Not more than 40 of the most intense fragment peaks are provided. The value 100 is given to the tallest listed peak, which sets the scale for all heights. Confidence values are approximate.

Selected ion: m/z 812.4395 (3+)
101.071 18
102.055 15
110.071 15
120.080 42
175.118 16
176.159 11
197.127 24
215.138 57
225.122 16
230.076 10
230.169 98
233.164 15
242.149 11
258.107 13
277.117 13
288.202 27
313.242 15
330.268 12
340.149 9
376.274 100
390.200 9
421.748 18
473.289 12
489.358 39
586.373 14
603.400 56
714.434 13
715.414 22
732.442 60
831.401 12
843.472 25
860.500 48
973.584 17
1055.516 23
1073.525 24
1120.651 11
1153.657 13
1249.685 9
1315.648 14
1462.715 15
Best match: EIDNEDK[TMT6plex]IEFIQENLK[TMT6plex] (99%)
Mods: a TMT 6/10/11-plex tag on K7 and a TMT 6/10/11-plex tag on K16
Chemical formula: C102[13C]8H177N23[15N]2O36
Explained intensity: 84%
Backbone bonds with an ion: 9 of 15
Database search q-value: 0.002
Protein match: Tropomyosin (NEMVEDRAFT_v1g210012, A7SC63)
Organism: Nematostella vectensis
Observed mass: 2434.297 Da
Fragment annotation:
101.071 18 imm(Q)
102.055 15 a1
110.071 15 n/a
120.080 42 imm(F)
175.118 16 n/a
176.159 11 n/a
197.127 24 n/a
215.138 57 a2
225.122 16 b2-H2O
230.076 10 int(DN)
230.169 98 whole tag
233.164 15 n/a
242.149 11 int(IQ)
258.107 13 int(QE)
277.117 13 int(EF)
288.202 27 n/a
313.242 15 n/a
330.268 12 n/a
340.149 9 b3-H2O
376.274 100 y1
390.200 9 int(IEF)
421.748 18 y5-H2O 2+
473.289 12 int(DK[TMT6plex])
489.358 39 y2
586.373 14 y3-NH3
603.400 56 y3
714.434 13 y4-H2O
715.414 22 y4-NH3
732.442 60 y4
831.401 12 n/a
843.472 25 y5-NH3
860.500 48 y5
973.584 17 y6
1055.516 23 b7-H2O
1073.525 24 b7
1120.651 11 y7
1153.657 13 n/a
1249.685 9 y8
1315.648 14 b9
1462.715 15 b10

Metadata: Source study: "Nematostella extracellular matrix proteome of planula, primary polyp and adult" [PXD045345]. The sample under study is from Nematostella vectensis. Sample conditions: material: decellularized mesoglea (extracellular matrix). Digestion of the proteins employed trypsin. For these measurements the instrument was Q Exactive.